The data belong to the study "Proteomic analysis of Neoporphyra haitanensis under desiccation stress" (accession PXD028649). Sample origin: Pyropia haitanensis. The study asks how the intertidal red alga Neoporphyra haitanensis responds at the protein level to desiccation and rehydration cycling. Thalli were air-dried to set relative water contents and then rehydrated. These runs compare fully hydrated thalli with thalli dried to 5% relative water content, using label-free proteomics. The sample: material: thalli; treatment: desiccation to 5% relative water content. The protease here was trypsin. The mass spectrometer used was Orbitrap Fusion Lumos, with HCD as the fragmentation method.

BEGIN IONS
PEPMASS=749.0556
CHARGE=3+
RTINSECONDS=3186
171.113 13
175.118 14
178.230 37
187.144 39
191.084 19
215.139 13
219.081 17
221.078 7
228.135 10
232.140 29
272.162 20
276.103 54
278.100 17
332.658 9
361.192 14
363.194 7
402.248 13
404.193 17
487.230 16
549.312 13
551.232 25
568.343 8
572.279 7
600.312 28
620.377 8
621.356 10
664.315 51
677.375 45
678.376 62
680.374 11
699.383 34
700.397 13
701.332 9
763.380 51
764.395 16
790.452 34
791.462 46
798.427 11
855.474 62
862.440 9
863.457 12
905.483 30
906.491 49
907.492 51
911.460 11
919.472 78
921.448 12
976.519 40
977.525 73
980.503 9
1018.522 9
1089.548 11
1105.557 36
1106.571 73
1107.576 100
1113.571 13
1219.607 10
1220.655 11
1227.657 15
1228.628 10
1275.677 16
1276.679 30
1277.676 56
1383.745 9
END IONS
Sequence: TIGVALNLESDNVGVVLM(+15.99)GDGR - very high, 99%
Modifications: oxidation on M18 | Elemental formula: C94H161N27O34S | Calculated mass: 2244.1420 Da | Bond coverage: 12 of 21 | Observed mass: 2244.145 Da
Marked peaks:
175.118 → y(1)
232.140 → y(2)
404.193 → y(4)
551.232 → y(5)
664.315 → y(6)
332.658 → y(6)^2
763.380 → y(7)
862.440 → y(8)
919.472 → y(9)
1018.522 → y(10)
215.139 → b(2)
272.162 → b(3)
1113.571 → b(11)
487.230 → y(5)-CH4SO
600.312 → y(6)-CH4SO
699.383 → y(7)-CH4SO
855.474 → y(9)-CH4SO
187.144 → a(2)
228.135 → internal GVA